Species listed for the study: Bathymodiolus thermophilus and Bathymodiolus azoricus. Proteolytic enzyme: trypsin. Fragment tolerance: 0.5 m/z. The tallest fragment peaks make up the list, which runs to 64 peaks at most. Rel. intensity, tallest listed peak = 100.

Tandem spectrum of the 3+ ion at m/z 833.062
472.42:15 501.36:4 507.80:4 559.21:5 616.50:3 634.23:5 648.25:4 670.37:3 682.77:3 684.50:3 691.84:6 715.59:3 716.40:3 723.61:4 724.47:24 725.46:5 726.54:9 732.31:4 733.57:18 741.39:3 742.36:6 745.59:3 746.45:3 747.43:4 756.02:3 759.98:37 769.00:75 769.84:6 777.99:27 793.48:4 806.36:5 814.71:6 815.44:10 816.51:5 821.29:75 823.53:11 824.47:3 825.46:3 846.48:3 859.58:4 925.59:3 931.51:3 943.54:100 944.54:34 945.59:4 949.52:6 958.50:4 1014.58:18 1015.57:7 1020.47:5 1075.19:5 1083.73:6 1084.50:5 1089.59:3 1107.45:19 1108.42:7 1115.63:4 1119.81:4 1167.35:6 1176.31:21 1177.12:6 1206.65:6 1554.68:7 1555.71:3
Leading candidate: DGGIASHDYTYDSTAPTEATIAIK
Assignment confidence: 90%
Lower-ranked matches: none close
Molecular formula: C108H165N27O41; Calculated monoisotopic mass: 2496.1656 Da; Bonds covered: 9 of 23; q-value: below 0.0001; Observed mass: 2496.164 Da; Residues whose order the peaks leave open: D1-S6, H7-D12, A19-I23
Assignments: y6 at 616.50; y7 at 745.59; y8 at 846.48; y9 at 943.54; y9++ at 472.42; y10 at 1014.58; y11 at 1115.63; b6 at 501.36; b12++ at 648.25; b13++ at 691.84; b14++ at 742.36; b15 at 1554.68; b15++ at 777.99; b23++ at 1176.31; y9-H2O at 925.59; b14-H2O++ at 733.57; b15-H2O++ at 769.00; y9 isotope at 944.54; y10 isotope at 1015.57; b15 isotope at 1555.71